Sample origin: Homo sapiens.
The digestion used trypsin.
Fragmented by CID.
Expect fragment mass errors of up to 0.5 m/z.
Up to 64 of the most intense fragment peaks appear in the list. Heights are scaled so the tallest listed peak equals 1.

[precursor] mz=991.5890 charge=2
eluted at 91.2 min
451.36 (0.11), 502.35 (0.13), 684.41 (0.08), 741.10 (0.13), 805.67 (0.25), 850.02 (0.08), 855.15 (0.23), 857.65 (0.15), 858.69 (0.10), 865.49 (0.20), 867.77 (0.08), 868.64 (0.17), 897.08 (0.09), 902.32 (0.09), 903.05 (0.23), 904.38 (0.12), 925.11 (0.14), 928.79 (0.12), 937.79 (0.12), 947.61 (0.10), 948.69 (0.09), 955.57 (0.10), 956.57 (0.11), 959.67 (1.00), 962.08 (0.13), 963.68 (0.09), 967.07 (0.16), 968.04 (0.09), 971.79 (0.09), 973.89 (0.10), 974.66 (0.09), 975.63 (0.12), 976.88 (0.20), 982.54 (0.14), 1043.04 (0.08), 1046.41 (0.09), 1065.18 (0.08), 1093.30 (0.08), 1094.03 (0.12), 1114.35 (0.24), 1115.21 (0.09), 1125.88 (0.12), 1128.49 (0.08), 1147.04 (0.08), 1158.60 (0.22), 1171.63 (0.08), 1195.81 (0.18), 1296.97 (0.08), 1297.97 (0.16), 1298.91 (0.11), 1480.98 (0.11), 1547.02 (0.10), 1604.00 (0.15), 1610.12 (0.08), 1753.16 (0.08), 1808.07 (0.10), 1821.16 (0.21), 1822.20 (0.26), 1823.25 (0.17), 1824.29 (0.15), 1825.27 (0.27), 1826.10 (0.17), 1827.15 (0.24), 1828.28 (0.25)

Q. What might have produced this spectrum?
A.
- [+304.2071]-MK[+304.2071]QEILEEVVR 99%

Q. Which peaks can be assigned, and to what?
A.
- 502.35: y4
- 741.10: b7++
- 805.67: b8++
- 855.15: b9++
- 857.65: y7
- 858.69: y7 isotope
- 868.64: b2
- 982.54: precursor-H2O++
- 1125.88: b4
- 1480.98: b7
- 1547.02: y10
- 1610.12: b8
- 1808.07: b10